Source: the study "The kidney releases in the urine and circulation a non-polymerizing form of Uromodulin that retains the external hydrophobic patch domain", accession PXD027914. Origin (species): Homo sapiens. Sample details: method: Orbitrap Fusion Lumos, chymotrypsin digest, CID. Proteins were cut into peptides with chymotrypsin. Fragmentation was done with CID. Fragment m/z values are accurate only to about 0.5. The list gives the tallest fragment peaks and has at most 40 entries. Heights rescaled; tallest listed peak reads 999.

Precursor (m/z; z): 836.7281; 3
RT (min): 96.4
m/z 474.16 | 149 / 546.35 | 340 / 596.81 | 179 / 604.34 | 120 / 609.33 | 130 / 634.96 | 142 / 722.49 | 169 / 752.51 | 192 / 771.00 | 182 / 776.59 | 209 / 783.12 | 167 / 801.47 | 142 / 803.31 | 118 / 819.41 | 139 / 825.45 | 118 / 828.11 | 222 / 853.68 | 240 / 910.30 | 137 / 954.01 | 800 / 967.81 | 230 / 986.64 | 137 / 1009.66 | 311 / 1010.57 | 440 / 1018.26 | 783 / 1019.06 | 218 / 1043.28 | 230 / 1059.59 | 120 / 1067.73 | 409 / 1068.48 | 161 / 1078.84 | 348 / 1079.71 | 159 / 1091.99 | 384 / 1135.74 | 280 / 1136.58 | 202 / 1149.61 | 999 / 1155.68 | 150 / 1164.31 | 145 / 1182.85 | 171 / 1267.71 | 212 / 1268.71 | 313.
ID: SGN[+0.9840]DVTDISDDRFPKPPEIANGY
Conf.: 80%
Matched peaks:
474.16  b5
776.59  b22 3+
803.31  b8
853.68  y15 2+
910.30  y16 2+
967.81  y17 2+
986.64  b18 2+
1018.26  y18 2+
1043.28  b19 2+
1067.73  y19 2+
1068.48  y10-NH3
1078.84  b20 2+
1135.74  b21 2+
1164.31  b22 2+
1182.85  y21 2+